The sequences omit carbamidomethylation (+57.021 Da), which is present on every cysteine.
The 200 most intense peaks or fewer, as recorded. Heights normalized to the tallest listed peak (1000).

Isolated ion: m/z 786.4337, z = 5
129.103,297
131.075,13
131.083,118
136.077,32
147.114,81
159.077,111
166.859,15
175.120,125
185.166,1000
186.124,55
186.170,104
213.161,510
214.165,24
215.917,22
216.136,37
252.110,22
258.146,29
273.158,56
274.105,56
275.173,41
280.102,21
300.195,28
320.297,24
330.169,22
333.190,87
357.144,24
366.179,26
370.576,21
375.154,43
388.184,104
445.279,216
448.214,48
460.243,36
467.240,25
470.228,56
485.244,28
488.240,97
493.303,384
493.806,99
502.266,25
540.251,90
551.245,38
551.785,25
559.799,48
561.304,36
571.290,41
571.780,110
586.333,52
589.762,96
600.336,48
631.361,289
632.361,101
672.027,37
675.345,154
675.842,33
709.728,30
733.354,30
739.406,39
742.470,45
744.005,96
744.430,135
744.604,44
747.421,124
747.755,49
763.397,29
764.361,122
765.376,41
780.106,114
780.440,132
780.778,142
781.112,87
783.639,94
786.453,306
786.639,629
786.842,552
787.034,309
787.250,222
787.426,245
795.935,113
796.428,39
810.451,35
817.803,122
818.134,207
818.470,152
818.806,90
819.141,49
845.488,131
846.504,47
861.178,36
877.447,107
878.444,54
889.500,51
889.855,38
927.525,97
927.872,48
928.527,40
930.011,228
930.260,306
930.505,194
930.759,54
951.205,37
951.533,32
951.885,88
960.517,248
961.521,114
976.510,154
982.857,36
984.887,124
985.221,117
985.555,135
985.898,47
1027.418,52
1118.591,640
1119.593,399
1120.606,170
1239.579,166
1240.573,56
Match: IVSGKDYNVTANSKLVIITAGARQQEGESRLNLVQR - fairly confident, 90%
Calculated monoisotopic mass: 3927.1290 Da
Matched intensity: 37%
Cleavages seen: 17 of 35
Taxon: Homo sapiens
Observed mass: 3927.132 Da
Assignments:
185.166  a(2)
213.161  b(2)
493.303  y(8) 2+
818.134  y(22) 3+ 13C
675.345  b(13) 2+
976.510  b(9)
818.470  y(22) 3+ 13C2
780.778  y(21) 3+ 13C2
985.555  y(27) 3+ 13C2
780.440  y(21) 3+ 13C
175.120  y(1)
984.887  y(27) 3+
817.803  y(22) 3+
985.221  y(27) 3+ 13C
780.106  y(21) 3+
795.935  b(15) 2+
877.447  b(8)
186.170  a(2) 13C
388.184  int SGKD
493.806  y(8) 2+ 13C
927.525  y(25) 3+
744.005  y(34) 5+
818.806  y(22) 3+ 13C3
781.112  y(21) 3+ 13C3
273.158  int SGK
274.105  int GES
878.444  b(8) 13C
586.333  y(10) 2+
889.500  y(24) 3+
600.336  b(6)
985.898  y(27) 3+ 13C3
742.470  y(6)
739.406  b(22) 3+
951.205  y(26) 3+
675.842  b(13) 2+ 13C
136.077  imm. Y
951.533  y(26) 3+ 13C
763.397  b(7)
300.195  b(3)
214.165  b(2) 13C

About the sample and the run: Source organism: Homo sapiens. The peptides come from proteins digested with trypsin. Which fragmentation method? HCD.